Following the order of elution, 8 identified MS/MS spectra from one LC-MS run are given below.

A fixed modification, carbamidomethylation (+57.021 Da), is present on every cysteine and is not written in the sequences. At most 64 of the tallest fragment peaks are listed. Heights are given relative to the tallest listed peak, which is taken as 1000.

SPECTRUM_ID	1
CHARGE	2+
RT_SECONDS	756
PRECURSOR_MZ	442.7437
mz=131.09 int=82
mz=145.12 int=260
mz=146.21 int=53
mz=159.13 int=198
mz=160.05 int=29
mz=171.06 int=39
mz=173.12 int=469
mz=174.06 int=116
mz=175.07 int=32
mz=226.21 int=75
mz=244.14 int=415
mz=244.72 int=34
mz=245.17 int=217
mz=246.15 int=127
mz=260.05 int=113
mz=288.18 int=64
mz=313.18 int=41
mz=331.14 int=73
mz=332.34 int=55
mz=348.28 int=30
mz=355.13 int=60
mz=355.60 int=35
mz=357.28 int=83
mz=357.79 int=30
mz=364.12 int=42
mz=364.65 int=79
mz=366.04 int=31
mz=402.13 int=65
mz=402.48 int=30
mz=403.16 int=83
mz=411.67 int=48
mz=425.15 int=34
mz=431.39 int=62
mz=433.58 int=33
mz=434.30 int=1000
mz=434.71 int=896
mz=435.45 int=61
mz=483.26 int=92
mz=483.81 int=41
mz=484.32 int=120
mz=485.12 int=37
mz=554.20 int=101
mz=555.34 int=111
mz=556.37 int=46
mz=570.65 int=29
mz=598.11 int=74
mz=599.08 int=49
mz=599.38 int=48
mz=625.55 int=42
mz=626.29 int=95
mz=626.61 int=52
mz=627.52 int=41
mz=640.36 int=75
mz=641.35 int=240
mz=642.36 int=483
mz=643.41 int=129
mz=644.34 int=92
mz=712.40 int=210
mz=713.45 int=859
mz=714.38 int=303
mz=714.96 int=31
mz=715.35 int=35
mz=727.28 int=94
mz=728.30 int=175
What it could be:
1. TASAAPAAPK	98%
Molecular formula: C38H65N11O13; Mass error: -3.9 ppm; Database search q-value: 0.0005; Neutral mass: 883.473 Da
Assigned peaks: 244.14 is y(2), 483.26 is y(5), 554.20 is y(6), 712.40 is y(8), 173.12 is b(2), 260.05 is b(3), 331.14 is b(4), 402.13 is b(5), 641.35 is b(8), 226.21 is y(2)-H2O, 145.12 is a(2), 434.71 is parent-NH3++

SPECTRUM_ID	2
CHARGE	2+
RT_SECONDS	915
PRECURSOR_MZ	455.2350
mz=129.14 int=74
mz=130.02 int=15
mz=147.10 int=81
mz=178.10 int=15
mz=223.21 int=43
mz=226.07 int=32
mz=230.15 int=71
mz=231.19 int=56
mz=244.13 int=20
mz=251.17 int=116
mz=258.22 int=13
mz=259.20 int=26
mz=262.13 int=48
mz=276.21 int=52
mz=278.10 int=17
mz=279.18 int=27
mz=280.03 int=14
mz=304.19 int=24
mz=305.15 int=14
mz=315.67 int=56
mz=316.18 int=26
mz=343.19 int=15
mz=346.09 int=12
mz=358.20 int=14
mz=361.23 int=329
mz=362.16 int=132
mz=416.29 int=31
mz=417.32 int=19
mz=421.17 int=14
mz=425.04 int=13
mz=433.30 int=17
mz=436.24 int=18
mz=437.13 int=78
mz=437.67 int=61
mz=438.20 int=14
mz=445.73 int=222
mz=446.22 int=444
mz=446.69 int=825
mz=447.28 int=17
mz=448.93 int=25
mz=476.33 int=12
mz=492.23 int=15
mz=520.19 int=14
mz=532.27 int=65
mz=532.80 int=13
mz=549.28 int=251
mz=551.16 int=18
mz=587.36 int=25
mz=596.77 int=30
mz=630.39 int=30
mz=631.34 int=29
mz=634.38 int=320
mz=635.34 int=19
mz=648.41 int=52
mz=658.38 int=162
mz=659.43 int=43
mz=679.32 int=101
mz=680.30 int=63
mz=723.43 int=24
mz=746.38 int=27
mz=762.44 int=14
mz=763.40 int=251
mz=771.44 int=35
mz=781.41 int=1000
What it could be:
1. KFGTDVDK	99%
Molecular formula: C40H64N10O14; Mass error: -5.4 ppm; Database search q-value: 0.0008; Neutral mass: 908.455 Da
Assigned peaks: 147.10 is y(1), 262.13 is y(2), 361.23 is y(3), 634.38 is y(6), 781.41 is y(7), 276.21 is b(2), 549.28 is b(5), 648.41 is b(6), 763.40 is b(7), 129.14 is y(1)-H2O, 244.13 is y(2)-H2O, 259.20 is b(2)-NH3, 316.18 is b(3)-NH3, 416.29 is b(4)-H2O, 532.27 is b(5)-NH3, 630.39 is b(6)-H2O, 746.38 is b(7)-NH3, 446.69 is parent-H2O++, 635.34 is y(6) M+1

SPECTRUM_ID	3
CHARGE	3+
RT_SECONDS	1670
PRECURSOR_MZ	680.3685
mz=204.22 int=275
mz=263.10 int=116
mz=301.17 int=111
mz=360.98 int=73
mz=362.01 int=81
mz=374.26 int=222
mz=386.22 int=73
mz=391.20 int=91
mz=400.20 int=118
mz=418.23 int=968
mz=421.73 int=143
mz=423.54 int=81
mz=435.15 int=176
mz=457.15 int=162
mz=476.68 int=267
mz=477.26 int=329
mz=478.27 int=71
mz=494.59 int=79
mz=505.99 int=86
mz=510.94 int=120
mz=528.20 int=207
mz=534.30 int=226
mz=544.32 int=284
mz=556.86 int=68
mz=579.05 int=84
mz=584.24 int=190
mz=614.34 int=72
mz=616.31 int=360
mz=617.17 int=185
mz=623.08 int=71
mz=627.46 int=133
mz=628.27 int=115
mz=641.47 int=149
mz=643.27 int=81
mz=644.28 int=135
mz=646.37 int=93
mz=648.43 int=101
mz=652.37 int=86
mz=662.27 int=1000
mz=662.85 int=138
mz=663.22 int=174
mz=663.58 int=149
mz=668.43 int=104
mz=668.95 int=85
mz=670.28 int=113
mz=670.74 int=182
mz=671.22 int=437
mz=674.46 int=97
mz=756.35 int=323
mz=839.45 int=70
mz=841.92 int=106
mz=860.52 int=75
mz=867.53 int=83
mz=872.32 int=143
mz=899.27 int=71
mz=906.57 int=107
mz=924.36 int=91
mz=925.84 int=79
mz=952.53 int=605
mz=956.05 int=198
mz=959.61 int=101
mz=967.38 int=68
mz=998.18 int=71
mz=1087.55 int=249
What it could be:
1. KVEEKEESKPVEVPQGVK	99%
Molecular formula: C89H151N23O31; Mass error: -5.4 ppm; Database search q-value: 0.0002; Neutral mass: 2038.084 Da
Assigned peaks: 528.20 is y(5), 627.46 is y(6), 756.35 is y(7), 952.53 is y(9), 477.26 is y(9)++, 360.98 is y(10)+++, 841.92 is y(15)++, 906.57 is y(16)++, 956.05 is y(17)++, 614.34 is b(5), 872.32 is b(7), 1087.55 is b(9), 544.32 is b(9)++, 674.46 is parent-H2O+++

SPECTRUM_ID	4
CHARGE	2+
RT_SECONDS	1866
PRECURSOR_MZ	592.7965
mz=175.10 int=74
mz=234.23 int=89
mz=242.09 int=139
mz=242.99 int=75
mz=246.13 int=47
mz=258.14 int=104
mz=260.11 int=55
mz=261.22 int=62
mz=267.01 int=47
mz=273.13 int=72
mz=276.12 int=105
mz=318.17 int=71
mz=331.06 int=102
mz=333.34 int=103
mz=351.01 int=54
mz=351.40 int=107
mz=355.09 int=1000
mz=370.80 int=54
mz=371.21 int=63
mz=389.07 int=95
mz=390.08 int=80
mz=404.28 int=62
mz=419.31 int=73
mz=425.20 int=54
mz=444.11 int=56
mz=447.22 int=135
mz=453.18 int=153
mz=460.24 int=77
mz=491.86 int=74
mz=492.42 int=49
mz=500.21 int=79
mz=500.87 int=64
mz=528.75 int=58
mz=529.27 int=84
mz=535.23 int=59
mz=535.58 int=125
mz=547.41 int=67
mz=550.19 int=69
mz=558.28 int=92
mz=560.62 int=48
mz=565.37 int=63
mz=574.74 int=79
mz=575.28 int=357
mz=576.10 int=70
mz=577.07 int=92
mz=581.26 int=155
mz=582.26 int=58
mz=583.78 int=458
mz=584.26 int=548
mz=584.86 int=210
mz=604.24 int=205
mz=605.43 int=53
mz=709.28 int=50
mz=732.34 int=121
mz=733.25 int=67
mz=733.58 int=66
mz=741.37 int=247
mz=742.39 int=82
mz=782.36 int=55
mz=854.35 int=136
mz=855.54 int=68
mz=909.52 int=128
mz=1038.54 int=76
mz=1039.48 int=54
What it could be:
1. DSGALHSLQEK	99%
Molecular formula: C49H81N15O19; Mass error: -4.1 ppm; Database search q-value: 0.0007; Neutral mass: 1183.578 Da
Assigned peaks: 276.12 is y(2), 404.28 is y(3), 604.24 is y(5), 741.37 is y(6), 371.21 is y(6)++, 854.35 is y(7), 491.86 is y(9)++, 535.58 is y(10)++, 260.11 is b(3), 331.06 is b(4), 444.11 is b(5), 581.26 is b(6), 909.52 is b(9), 1038.54 is b(10), 258.14 is y(2)-H2O, 500.21 is y(4)-NH3, 242.09 is b(3)-H2O, 175.10 is a(2), 584.26 is parent-H2O++, 582.26 is b(6) M+1, 605.43 is y(5) M+1, 742.39 is y(6) M+1, 855.54 is y(7) M+1, 1039.48 is b(10) M+1

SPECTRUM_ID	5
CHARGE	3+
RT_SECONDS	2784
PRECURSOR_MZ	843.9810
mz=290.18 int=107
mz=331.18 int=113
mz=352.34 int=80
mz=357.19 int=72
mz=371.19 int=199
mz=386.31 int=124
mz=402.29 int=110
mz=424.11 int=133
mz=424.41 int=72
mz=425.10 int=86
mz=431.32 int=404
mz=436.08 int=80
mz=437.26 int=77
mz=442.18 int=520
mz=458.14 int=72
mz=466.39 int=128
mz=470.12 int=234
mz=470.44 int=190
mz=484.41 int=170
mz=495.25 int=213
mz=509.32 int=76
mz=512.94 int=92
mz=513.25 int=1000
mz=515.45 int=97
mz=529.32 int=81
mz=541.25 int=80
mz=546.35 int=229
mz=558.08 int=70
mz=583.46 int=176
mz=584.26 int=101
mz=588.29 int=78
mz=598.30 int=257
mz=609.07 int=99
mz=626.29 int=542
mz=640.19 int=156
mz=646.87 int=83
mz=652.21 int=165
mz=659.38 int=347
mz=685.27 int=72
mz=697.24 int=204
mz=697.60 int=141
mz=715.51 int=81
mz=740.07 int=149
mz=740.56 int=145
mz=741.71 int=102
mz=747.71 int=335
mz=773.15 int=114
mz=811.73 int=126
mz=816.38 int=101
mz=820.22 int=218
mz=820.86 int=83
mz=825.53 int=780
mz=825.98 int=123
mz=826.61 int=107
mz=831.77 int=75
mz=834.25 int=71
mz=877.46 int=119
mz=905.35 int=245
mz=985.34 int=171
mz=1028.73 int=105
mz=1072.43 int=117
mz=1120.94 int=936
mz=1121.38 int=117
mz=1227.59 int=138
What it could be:
1. ECPSSCGLCSTVCQDHEESCK	90%
Molecular formula: C95H152N30O41S5; Mass error: -4.9 ppm; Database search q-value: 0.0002; Neutral mass: 2528.921 Da
Assigned peaks: 652.21 is y(5), 431.32 is y(10)+++, 697.24 is y(11)++, 740.56 is y(12)++, 820.22 is y(13)++, 905.35 is y(15)++, 985.34 is y(16)++, 1072.43 is y(18)++, 715.51 is y(18)+++, 1120.94 is y(19)++, 747.71 is y(19)+++, 290.18 is b(2)

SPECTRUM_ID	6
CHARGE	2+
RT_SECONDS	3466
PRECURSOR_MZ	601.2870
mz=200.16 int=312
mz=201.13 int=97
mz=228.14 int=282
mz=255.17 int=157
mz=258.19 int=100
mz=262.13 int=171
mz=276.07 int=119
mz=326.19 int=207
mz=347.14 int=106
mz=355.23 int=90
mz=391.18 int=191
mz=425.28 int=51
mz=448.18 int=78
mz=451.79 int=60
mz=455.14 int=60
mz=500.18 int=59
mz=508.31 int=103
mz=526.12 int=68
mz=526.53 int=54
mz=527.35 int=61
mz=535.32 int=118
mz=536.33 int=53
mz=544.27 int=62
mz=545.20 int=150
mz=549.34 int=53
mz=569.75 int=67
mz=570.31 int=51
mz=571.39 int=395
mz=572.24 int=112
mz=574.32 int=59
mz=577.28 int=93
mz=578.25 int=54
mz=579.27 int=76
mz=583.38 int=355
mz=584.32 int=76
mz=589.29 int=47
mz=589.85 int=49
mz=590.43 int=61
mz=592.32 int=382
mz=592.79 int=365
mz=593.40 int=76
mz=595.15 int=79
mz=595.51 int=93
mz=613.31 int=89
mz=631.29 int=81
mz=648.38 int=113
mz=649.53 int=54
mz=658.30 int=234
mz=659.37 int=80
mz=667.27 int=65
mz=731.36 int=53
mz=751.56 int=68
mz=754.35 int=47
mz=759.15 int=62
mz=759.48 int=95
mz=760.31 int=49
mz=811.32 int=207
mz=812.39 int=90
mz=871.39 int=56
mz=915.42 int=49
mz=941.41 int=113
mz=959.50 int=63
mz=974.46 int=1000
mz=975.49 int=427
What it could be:
1. NIYYISGEDK	99%
Molecular formula: C54H80N12O19; Mass error: -5.7 ppm; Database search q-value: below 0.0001; Neutral mass: 1200.559 Da
Assigned peaks: 262.13 is y(2), 448.18 is y(4), 535.32 is y(5), 648.38 is y(6), 974.46 is y(8), 544.27 is y(9)++, 228.14 is b(2), 667.27 is b(5), 754.35 is b(6), 631.29 is y(6)-NH3, 200.16 is a(2), 391.18 is y(3) or b(3), 811.32 is y(7) or b(7), 592.32 is parent-H2O++, 649.53 is y(6) M+1, 975.49 is y(8) M+1

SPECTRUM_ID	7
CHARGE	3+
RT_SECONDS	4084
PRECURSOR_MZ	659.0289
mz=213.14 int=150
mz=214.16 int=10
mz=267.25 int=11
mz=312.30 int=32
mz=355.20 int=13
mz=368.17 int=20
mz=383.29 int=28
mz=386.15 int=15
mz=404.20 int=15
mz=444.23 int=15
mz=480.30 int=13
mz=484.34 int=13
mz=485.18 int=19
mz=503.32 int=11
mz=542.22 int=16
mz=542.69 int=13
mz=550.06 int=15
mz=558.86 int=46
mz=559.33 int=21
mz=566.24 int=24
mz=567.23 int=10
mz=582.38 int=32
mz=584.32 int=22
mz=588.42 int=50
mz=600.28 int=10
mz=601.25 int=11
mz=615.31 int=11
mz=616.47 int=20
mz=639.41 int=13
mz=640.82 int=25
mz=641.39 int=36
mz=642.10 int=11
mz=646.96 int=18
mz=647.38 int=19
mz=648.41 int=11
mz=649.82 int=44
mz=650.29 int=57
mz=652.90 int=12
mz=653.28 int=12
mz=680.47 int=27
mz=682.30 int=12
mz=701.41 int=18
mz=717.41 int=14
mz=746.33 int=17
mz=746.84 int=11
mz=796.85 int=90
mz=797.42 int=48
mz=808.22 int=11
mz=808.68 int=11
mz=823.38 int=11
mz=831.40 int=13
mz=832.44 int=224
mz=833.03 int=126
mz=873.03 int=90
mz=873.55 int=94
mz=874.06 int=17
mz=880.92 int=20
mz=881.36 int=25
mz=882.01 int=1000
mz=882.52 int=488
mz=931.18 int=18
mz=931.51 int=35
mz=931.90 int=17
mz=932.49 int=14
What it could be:
1. IVVATKPQDNTQLSGLYK	99%
Molecular formula: C88H147N23O28; Mass error: -6.9 ppm; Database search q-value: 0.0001; Neutral mass: 1974.065 Da
Assigned peaks: 680.47 is y(6), 796.85 is y(14)++, 832.44 is y(15)++, 882.01 is y(16)++, 588.42 is y(16)+++, 931.51 is y(17)++, 213.14 is b(2), 312.30 is b(3), 383.29 is b(4), 873.03 is y(16)-H2O++

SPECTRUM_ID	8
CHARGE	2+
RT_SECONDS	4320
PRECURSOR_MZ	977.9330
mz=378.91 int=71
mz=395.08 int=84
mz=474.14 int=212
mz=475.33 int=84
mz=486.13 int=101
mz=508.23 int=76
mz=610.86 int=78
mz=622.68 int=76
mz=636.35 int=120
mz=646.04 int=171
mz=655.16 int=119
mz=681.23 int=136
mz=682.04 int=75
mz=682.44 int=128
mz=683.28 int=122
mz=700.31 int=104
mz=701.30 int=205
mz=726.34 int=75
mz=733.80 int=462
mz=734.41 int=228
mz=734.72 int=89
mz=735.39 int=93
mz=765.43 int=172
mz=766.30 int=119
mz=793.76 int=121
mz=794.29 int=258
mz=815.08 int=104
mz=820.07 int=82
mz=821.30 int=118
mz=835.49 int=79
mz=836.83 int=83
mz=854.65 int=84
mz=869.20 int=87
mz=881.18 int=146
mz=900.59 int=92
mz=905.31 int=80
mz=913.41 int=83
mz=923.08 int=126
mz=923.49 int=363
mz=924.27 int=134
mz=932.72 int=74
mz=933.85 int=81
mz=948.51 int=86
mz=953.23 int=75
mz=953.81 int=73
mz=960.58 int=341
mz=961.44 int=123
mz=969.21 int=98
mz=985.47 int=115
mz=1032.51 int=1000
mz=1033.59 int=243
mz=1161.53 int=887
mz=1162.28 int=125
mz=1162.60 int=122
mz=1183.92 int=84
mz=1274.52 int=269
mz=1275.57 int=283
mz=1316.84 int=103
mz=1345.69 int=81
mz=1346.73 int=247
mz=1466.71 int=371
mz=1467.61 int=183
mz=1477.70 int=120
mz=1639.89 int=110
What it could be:
1. ACYSQAIEPAVEASEDSK	90%
Molecular formula: C81H127N21O33S; Mass error: -5.7 ppm; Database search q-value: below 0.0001; Neutral mass: 1953.851 Da
Assigned peaks: 636.35 is y(6), 765.43 is y(7), 1032.51 is y(10), 1161.53 is y(11), 1274.52 is y(12), 1345.69 is y(13), 395.08 is b(3), 681.23 is b(6), 794.29 is b(7), 923.49 is b(8), 1477.70 is b(14), 905.31 is b(8)-H2O, 969.21 is parent-H2O++, 682.04 is b(6) M+1, 1033.59 is y(10) M+1

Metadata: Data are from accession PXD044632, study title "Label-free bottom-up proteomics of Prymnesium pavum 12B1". The sample is from Prymnesium parvum. Experimental condition: strain: 12B1; material: lyophilized cell pellet; extract: tryptic peptides (urea/SDS lysate). Digest: trypsin. Acquisition: CID on Orbitrap Fusion. Fragment tolerance: 0.5 m/z.